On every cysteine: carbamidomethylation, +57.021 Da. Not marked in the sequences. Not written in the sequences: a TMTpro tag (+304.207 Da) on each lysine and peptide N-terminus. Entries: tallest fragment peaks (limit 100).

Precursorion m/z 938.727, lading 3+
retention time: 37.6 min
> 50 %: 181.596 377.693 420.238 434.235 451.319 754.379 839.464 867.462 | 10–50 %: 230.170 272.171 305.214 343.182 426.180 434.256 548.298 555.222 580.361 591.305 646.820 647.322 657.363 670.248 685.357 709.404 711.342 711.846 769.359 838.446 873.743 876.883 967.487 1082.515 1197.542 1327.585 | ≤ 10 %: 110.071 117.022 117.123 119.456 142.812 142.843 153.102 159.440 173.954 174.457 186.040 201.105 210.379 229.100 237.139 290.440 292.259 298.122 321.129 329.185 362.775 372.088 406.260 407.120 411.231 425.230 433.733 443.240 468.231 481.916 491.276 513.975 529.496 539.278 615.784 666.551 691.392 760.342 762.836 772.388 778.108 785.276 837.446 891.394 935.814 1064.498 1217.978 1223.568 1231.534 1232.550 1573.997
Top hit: EGGHS[+79.9663]LPMS[+79.9663]QEDDEEEEK
Match probability: 99%
Modifications: phosphorylation on S5 and phosphorylation on S9
Theoretical neutral mass: 2813.1637 Da
Bond coverage: 11 of 17
From protein: Histidine-rich calcium-binding protein (Hrc, Q9WVE4)
Location: 561-578
Taxon: Mus musculus
Interpreted peaks:
451.319: y1
580.361: y2
709.404: y3
838.446: y4
967.487: y5
1082.515: y6
1197.542: y7
434.256: b1
491.276: b2
548.298: b3
685.357: b4
343.182: b4²⁺
691.392: y3-H2O
1064.498: y6-H2O
754.379: b5-H3PO4
377.693: b5-H3PO4²⁺
867.462: b6-H3PO4
434.235: b6-H3PO4²⁺
406.260: a1
657.363: a4
201.105: int. PM-CO
229.100: int. PM
110.071: immonium H
305.214: intact tag

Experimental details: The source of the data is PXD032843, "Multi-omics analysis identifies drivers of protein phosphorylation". The analysed material came from Mus musculus. Sample conditions: strain: Collaborative Cross strains (mixed in multiplex); material: heart; treatment: fasted 6 hours; extract: Fe-NTA phosphopeptide enrichment; multiplexed samples: male and female mice of 58 Collaborative Cross strains plus pooled reference. The sample was digested using trypsin. Fragmentation type: HCD.